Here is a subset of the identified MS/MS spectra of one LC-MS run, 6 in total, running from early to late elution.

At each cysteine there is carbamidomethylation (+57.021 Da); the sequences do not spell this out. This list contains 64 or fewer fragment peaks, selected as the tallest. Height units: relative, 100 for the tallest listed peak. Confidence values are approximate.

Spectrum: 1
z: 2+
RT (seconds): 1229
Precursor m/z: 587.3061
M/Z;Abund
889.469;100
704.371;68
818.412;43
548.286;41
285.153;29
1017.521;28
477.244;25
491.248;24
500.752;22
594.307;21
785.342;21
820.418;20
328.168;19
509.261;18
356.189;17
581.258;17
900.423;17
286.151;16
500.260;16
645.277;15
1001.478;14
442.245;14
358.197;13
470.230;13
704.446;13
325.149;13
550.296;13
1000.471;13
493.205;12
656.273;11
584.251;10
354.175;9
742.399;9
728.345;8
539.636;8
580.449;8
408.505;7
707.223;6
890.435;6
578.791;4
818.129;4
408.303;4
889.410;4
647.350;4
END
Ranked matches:
- GVQANGVAACVK (0.99)
Formula: C48H84N16O16S
Share of listed intensity explained: 55%
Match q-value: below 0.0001
Assignments:
b(3) 285.153
b(4) 356.189
b(5) 470.230
y(4) 477.244
y(10)-NH3^2 500.752
y(10)^2 509.261
y(5) 548.286
p-NH3^2 578.791
y(6) 647.350
y(7) 704.371
y(8) 818.412
y(9) 889.469
y(10)-NH3 1000.471
y(10)-NH3 iso1 1001.478
y(10) 1017.521

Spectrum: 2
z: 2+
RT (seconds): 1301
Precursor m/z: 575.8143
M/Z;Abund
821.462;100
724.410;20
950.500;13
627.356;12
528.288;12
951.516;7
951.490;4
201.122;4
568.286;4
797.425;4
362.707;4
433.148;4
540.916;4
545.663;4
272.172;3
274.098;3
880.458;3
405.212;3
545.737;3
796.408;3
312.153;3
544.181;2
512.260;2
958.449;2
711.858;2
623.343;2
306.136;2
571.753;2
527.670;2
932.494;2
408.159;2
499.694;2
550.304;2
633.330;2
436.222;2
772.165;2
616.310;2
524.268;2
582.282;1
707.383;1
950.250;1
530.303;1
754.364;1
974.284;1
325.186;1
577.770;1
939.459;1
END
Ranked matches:
- TVEPPVQQPR (0.99)
Formula: C50H83N15O16
Share of listed intensity explained: 69%
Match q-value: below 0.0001
Assignments:
b(2) 201.122
y(2) 272.172
b(3)-H2O 312.153
internal-PVQ 325.186
y(6)^2 362.707
b(5) 524.268
y(4) 528.288
b(6) 623.343
y(5) 627.356
y(6)-NH3 707.383
y(6) 724.410
y(7) 821.462
y(8)-H2O 932.494
y(8) 950.500

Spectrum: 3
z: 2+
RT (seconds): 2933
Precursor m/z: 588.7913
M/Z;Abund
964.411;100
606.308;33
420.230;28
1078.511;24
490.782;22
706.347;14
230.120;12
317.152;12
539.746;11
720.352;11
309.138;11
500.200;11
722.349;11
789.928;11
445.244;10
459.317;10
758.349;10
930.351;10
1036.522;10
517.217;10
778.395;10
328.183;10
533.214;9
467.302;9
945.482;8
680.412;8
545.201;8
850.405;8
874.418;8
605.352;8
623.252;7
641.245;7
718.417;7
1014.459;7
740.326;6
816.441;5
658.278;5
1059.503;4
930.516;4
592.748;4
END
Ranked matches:
- VIDENWICK (0.99)
Formula: C52H81N13O16S
Share of listed intensity explained: 39%
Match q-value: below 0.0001
Assignments:
b(3) 328.183
y(3) 420.230
internal-DENW 545.201
y(4) 606.308
y(5) 720.352
b(6)-NH3 740.326
y(7) 964.411
y(8)-H2O 1059.503

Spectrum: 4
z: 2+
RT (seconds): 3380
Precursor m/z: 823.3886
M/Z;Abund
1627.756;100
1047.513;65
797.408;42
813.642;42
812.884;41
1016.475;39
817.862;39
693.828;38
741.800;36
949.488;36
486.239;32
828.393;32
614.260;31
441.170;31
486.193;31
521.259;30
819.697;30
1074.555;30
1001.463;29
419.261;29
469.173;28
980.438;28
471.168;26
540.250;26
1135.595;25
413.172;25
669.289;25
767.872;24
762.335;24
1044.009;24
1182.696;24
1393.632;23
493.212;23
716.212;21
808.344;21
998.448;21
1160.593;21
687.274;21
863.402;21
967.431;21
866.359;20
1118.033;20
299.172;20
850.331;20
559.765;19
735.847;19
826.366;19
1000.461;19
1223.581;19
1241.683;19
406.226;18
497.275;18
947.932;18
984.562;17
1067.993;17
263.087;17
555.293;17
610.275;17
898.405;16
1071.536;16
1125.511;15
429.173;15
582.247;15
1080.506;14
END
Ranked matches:
- GAENGGLSYYLDGTTK (0.90)
Formula: C71H108N18O27
Share of listed intensity explained: 18%
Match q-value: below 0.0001
Assignments:
y(4) 406.226
b(5) 429.173
b(6)-NH3 469.173
b(6) 486.193
y(5) 521.259
b(7)-NH3 582.247
b(8)-NH3 669.289
y(7) 797.408
y(9) 1047.513
b(11) 1125.511
y(10) 1160.593

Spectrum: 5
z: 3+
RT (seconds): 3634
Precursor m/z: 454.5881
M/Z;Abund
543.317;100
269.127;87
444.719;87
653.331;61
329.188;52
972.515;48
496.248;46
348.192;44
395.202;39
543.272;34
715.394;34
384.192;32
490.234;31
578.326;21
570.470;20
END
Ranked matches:
- LYLAVSHGIFNK (0.90)
Formula: C65H100N16O16
Share of listed intensity explained: 39%
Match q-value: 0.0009
Assignments:
internal-YLA 348.192
internal-AVSH 395.202
y(10)^2 543.317
y(5) 578.326
y(6) 715.394
y(9) 972.515

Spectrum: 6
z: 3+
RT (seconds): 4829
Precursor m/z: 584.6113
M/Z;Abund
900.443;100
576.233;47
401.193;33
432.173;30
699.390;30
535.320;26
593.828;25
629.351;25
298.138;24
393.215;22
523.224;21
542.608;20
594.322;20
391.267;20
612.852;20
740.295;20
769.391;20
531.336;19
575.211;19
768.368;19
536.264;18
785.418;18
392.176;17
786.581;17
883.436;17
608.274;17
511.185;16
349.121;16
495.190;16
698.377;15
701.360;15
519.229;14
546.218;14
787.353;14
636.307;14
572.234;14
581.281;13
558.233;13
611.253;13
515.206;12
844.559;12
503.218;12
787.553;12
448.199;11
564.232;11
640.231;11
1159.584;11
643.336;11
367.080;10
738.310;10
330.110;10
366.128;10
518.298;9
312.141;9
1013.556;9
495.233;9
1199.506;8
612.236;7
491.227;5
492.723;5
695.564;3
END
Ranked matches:
- TDMVEYIDSYFLQK (0.90)
Formula: C80H118N16O26S
Share of listed intensity explained: 33%
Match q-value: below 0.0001
Assignments:
b(3)-H2O 330.110
internal-DSY 366.128
y(6)^2 393.215
y(4)-NH3 518.298
internal-MVEY 523.224
y(4) 535.320
b(5)-H2O 558.233
b(5) 576.233
y(5) 698.377
y(12)^2 768.368
y(6) 785.418
y(7)-NH3 883.436
y(7) 900.443
y(9)-NH3 1159.584
b(10)-H2O 1199.506

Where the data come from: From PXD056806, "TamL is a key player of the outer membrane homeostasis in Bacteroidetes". This sample is of Flavobacterium johnsoniae origin. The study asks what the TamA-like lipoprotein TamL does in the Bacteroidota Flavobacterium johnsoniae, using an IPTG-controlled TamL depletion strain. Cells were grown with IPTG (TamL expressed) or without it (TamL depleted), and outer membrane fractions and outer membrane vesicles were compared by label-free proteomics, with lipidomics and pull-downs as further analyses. Conditions of this sample: medium: CYE medium. The peptides come from proteins digested with trypsin. Source instrument: timsTOF Pro.